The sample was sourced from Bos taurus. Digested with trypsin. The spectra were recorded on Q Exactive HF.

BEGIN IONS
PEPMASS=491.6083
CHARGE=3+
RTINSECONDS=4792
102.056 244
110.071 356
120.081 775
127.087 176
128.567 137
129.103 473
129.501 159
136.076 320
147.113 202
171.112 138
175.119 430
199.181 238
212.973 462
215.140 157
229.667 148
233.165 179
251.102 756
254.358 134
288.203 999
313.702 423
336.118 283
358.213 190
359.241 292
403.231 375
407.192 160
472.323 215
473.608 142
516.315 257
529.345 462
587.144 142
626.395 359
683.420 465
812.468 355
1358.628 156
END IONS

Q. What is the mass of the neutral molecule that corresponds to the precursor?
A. Result 1471.803 Da; calc: (m/z − 1.00728) × 3.

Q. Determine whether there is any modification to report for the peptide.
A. No, none to report.

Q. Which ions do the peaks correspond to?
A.
102.056: E immonium
136.076: Y immonium
171.112: internal GL
175.119: y1
251.102: a2
288.203: y2
313.702: y6++
336.118: b3
359.241: y3
472.323: y4
529.345: y5
626.395: y6
683.420: y7
812.468: y8

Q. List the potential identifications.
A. DYGVLLEGPGLALR
Confidence: 0.99

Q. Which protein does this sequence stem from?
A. Thioredoxin-dependent peroxide reductase, mitochondrial (PRDX3, P35705), residues 172 to 185.

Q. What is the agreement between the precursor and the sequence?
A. The error is -0.3 ppm, given a calculated m/z of 491.6084.